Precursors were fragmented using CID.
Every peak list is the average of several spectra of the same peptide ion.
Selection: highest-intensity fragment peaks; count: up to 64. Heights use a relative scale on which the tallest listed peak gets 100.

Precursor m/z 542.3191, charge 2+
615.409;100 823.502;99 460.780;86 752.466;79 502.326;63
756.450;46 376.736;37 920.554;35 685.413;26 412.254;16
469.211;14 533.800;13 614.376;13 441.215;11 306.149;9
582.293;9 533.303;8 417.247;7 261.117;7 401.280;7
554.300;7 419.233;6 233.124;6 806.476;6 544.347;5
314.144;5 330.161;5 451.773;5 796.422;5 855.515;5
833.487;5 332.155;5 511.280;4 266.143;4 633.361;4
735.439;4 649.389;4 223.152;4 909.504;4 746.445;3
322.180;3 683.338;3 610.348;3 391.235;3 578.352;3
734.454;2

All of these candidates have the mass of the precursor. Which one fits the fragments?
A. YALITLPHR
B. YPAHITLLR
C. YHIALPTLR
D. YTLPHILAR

B. Ion types: b and y; matched: 3 for A, 16 for B, 4 for C and 3 for D.

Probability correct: 99%
Assigned peaks: y3 401.280 | y4 502.326 | y5 615.409 | y6 752.466 | y6 2+ 376.736 | y7 823.502 | y7 2+ 412.254 | y8 920.554 | y8 2+ 460.780 | b2 261.117 | b3 332.155 | b4 469.211 | b5 582.293 | b6 683.338 | b7 796.422 | b8 909.504 | y6-H2O 734.454 | y6-NH3 735.439 | y7-NH3 806.476 | y8-H2O 2+ 451.773 | b3-H2O 314.144 | a2 233.124 | a4 441.215 | a5 554.300 | prec-H2O 2+ 533.303 | prec-NH3 2+ 533.800 | int. PAH 306.149 | int. AHI 322.180 | int. PAHI 419.233 | int. PAHITL 633.361